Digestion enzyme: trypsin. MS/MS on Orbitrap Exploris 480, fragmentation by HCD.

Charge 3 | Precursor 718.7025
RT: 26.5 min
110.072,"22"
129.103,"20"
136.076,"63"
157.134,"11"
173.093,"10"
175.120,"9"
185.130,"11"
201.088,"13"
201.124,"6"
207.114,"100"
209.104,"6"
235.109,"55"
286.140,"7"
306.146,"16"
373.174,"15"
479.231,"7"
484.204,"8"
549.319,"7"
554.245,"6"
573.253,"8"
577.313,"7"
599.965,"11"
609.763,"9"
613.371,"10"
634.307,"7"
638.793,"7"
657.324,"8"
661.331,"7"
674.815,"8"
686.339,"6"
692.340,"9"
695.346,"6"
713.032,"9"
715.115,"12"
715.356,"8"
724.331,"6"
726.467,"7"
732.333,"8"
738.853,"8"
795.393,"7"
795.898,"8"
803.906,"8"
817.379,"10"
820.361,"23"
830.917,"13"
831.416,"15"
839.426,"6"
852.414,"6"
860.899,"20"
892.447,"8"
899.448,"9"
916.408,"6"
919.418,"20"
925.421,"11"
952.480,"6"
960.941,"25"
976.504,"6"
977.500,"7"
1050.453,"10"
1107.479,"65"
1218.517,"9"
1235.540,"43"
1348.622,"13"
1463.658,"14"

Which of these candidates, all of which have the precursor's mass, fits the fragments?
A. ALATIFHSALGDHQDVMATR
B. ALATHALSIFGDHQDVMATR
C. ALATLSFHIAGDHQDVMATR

ALATHALSIFGDHQDVMATR, labeled B. In terms of matched b and y ions, the counts are 7 for A, 11 for B and 7 for C.

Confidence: 0.99
What each peak is: 110.072: imm(H), 157.134: a2, 175.120: y1, 185.130: b2, 479.231: y8++, 577.313: y5, 638.793: y11++, 657.324: y18+++, 686.339: y12-H2O++, 692.340: y6, 695.346: y12++, 713.032: precursor-NH3+++, 738.853: y13++, 795.393: y14++, 795.898: y14++ M+1, 830.917: y15++, 831.416: y15++ M+1, 899.448: y16++